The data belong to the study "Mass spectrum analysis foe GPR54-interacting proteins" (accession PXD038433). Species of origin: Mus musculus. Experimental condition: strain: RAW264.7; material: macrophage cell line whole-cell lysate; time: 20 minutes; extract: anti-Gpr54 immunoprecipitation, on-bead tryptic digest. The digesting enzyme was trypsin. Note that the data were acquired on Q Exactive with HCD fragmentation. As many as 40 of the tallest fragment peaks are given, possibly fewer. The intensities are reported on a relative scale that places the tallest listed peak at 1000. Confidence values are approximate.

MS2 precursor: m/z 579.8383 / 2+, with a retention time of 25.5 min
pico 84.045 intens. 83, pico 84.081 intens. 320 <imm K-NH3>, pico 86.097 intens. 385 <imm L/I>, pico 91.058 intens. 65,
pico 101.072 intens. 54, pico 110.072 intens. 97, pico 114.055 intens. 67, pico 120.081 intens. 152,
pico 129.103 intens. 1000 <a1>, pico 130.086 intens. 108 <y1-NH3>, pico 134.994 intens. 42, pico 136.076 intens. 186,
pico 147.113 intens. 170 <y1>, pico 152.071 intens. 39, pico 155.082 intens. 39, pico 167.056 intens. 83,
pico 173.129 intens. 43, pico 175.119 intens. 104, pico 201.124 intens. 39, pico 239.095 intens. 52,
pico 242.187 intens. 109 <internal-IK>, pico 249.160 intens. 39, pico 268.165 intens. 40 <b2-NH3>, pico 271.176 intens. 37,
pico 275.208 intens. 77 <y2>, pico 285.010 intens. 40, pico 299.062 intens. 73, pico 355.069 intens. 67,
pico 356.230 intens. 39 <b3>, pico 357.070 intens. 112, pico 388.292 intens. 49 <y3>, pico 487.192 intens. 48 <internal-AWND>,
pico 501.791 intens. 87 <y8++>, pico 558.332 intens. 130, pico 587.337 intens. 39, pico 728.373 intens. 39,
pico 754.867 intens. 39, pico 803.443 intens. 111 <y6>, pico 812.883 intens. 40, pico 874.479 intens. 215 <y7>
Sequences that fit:
* (carb)-LKAWNDIKK, 90%
Modifications: carbamylation on the N-terminus
Calculated monoisotopic mass: 1157.6557 Da
Precursor error: +5.5 ppm
Matched intensity: 60%
Bond coverage: 6 of 8
Neutral mass: 1157.662 Da
Residues the ladder does not order: W4-D6